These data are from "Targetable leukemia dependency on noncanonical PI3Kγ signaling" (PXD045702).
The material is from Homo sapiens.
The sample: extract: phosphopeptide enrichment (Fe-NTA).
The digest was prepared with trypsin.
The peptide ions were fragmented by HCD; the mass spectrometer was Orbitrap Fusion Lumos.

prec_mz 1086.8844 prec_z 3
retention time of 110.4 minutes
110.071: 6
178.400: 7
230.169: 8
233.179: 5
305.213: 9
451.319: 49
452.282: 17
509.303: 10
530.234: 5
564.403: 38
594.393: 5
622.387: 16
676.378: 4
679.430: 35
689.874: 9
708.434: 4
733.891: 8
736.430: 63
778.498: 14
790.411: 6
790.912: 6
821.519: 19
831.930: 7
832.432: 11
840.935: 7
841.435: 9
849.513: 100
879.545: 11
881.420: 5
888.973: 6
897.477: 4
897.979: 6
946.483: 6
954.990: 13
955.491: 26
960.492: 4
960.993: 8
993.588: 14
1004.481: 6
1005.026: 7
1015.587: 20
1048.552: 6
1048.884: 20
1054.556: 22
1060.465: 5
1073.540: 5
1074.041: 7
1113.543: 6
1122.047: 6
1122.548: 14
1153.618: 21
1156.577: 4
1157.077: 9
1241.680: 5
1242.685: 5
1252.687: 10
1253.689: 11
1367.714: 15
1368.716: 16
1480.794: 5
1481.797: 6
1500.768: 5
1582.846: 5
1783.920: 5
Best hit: [TMTpro]-FGINIPS[Phospho]PEHSNTIDVC[Carbamidomethyl]NTVDIK[TMTpro], probability 99%
PTMs: a TMTpro tag on the N-terminus, phosphorylation on S7, carbamidomethylation on C17 and a TMTpro tag on K23 | Elemental formula: C127[13C]14H227N32[15N]4O47PS | Precursor mass error: +0.8 ppm | Share of listed intensity explained: 79% | Bond coverage: 17 of 22 | Source protein: E3 ubiquitin-protein ligase MSL2 (MSL2, Q9HCI7) | Position in protein: 205-227 | Protein's organism: Homo sapiens | Measured neutral mass: 3257.631 Da
Peak annotations:
- 451.319: y1+
- 564.403: y2+
- 679.430: y3+
- 778.498: y4+
- 879.545: y5+
- 993.588: y6+
- 1153.618: y7+
- 1252.687: y8+
- 1367.714: y9+
- 1480.794: y10+
- 960.492: y14++
- 1073.540: y16++
- 452.282: b1+
- 509.303: b2+
- 622.387: b3+
- 736.430: b4+
- 849.513: b5+
- 1156.577: y18-H3PO4++
- 1015.587: b7-H3PO4+
- 1241.680: b9-H3PO4+
- 689.874: b10-H3PO4++
- 790.411: b12-H3PO4++
- 840.935: b13-H3PO4++
- 897.477: b14-H3PO4++
- 954.990: b15-H3PO4++
- 594.393: a3+
- 708.434: a4+
- 821.519: a5+
- 110.071: imm(H)
- 305.213: whole tag
- 790.912: b12-H3PO4++ 13C
- 841.435: b13-H3PO4++ 13C
- 897.979: b14-H3PO4++ 13C
- 955.491: b15-H3PO4++ 13C
- 960.993: y14++ 13C
- 1074.041: y16++ 13C
- 1157.077: y18-H3PO4++ 13C
- 1242.685: b9-H3PO4+ 13C
- 1253.689: y8+ 13C
- 1368.716: y9+ 13C
- 1481.797: y10+ 13C